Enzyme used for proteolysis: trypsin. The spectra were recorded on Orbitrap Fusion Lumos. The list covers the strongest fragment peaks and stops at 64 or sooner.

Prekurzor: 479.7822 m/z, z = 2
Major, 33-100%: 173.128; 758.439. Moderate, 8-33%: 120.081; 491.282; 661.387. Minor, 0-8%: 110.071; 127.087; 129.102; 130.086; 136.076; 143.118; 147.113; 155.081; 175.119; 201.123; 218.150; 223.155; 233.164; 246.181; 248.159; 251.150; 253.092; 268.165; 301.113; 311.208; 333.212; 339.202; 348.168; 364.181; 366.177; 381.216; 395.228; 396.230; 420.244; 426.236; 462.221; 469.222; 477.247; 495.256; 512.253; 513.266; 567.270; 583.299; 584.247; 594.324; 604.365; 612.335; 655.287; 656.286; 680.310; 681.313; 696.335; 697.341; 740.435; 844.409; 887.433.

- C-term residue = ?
  Residue: lysine (K).

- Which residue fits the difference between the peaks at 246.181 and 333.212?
  Peak-to-peak difference 87.031; matches serine (S), residue mass 87.032.

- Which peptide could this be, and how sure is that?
  SLPGLASSVK (99%)

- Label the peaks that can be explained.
  127.087 is internal PG-CO, 129.102 is y1-H2O, 130.086 is y1-NH3, 147.113 is y1, 155.081 is internal PG, 173.128 is a2, 201.123 is b2, 246.181 is y2, 268.165 is internal LPG, 333.212 is y3, 339.202 is internal PGLA, 420.244 is y4, 426.236 is internal PGLAS, 491.282 is y5, 513.266 is internal PGLASS, 604.365 is y6, 661.387 is y7, 740.435 is y8-H2O, 758.439 is y8
Apparently also in the isolation window: HIMGQNVADYMR (3+, m/z 478.89): 175.119 is y1, 251.150 is b2, 469.222 is y3, 567.270 is b5, 584.247 is y4, 655.287 is y5, 681.313 is b6